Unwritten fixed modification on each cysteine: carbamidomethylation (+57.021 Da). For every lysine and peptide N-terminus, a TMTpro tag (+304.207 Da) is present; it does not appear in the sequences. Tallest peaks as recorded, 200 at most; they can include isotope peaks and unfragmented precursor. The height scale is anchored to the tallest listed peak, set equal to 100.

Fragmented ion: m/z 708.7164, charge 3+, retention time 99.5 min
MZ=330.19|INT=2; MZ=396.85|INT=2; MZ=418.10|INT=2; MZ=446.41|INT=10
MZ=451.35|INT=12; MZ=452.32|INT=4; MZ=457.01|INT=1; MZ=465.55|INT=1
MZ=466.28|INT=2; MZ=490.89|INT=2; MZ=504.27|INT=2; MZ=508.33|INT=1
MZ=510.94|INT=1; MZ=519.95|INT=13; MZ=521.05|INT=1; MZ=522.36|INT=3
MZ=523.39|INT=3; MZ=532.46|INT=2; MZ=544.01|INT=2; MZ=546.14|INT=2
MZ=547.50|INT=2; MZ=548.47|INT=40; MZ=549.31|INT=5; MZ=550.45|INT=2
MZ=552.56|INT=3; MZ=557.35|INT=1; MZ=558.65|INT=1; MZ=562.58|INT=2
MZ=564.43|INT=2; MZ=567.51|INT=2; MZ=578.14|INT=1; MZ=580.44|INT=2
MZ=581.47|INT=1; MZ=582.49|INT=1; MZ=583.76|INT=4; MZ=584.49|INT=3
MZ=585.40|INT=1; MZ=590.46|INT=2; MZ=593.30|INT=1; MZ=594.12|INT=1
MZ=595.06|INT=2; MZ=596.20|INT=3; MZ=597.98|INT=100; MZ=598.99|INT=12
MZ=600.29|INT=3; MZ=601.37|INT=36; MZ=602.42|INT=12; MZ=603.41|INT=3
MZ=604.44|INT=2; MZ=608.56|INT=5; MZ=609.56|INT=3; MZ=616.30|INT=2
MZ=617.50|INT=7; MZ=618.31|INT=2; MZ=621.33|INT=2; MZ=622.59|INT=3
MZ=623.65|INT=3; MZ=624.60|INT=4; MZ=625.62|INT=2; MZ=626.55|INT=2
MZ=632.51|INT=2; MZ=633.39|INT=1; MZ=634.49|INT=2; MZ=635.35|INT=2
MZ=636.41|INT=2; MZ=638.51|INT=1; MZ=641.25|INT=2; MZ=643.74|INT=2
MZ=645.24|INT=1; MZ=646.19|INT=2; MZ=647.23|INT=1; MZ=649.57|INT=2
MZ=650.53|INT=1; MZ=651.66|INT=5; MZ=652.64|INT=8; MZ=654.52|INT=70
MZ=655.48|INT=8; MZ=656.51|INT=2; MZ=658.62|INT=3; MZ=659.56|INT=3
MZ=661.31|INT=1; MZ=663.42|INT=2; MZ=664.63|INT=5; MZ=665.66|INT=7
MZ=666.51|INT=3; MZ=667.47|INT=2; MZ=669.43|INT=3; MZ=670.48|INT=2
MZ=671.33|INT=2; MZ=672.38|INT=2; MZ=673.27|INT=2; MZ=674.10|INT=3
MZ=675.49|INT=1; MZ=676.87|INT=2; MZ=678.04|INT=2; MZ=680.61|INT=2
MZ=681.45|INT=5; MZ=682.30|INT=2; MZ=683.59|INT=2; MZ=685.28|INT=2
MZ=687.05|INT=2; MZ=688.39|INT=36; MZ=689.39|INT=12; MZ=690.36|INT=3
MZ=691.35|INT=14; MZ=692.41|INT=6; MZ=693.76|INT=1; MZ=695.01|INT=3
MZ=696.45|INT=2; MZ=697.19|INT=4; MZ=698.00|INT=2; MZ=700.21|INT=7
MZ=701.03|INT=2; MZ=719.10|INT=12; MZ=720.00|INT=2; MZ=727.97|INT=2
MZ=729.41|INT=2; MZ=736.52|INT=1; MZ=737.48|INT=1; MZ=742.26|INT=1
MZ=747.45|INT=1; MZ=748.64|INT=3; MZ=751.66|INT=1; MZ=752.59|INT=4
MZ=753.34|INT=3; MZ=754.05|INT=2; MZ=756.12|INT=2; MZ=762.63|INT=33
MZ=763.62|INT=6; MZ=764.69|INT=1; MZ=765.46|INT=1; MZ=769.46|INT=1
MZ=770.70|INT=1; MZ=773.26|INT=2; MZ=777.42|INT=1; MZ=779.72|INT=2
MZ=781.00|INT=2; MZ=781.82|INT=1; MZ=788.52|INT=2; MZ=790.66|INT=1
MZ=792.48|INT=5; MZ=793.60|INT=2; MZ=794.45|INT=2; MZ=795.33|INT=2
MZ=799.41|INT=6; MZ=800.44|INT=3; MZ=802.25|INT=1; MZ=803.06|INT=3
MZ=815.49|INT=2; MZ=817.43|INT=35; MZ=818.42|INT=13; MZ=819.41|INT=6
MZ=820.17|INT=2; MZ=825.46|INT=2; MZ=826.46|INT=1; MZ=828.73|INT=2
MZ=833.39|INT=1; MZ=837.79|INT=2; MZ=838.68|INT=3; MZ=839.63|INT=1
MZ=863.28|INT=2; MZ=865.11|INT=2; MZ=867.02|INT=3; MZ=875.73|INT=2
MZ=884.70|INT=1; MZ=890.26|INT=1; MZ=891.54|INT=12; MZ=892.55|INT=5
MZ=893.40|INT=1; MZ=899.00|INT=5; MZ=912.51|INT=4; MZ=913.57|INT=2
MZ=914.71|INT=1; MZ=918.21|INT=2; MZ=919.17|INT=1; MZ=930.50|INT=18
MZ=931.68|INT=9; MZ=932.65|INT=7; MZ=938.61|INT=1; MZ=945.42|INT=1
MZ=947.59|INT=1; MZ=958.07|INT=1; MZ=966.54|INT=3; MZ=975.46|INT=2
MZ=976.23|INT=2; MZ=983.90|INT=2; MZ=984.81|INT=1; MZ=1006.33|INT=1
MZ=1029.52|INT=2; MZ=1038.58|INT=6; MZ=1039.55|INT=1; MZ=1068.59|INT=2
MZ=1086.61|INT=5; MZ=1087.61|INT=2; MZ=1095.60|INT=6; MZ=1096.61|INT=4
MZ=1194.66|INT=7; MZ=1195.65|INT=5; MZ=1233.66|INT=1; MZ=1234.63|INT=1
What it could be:
1. MIDQVFGVLESPELSR (confident, 99%)
Mods: only the fixed ones; Elemental formula: C88[13C]7H155N21[15N]2O29S; Monoisotopic mass: 2123.1257 Da; Precursor mass error: +0.8 ppm; Share of listed intensity explained: 55%; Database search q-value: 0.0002; Organism: Homo sapiens; Observed mass: 2123.127 Da; Residues whose order the peaks leave open: M1-Q4, P12-R16
Annotated peaks: y5 = 601.37, y6 = 688.39, y7 = 817.43, y8 = 930.50, y9 = 1029.52, y10 = 1086.61, b4 = 792.48, b5 = 891.54, b5²⁺ = 446.41, b6 = 1038.58, b6²⁺ = 519.95, b7 = 1095.60, b7²⁺ = 548.47, b8 = 1194.66, b8²⁺ = 597.98, b9²⁺ = 654.52, b10²⁺ = 719.10, b11²⁺ = 762.63, y7-H2O = 799.41, a3 = 636.41, y5+i = 602.42, y6+i = 689.39, b4+i = 793.60, y7+i = 818.42, b5+i = 892.55, y8+i = 931.68, b6+i = 1039.55, y10+i = 1087.61, b7+i = 1096.61, b8+i = 1195.65

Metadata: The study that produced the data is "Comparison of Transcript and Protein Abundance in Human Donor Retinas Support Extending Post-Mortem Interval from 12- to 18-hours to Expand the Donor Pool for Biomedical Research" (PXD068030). Material from Homo sapiens was analysed. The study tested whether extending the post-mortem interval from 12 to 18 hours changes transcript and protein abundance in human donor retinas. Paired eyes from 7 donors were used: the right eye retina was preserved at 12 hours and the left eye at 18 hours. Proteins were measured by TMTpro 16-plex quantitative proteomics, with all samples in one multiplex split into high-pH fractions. Digested with trypsin. Fragmentation by CID; spectra measured on Orbitrap Eclipse. The fragment scans are low resolution (about ±0.5 m/z).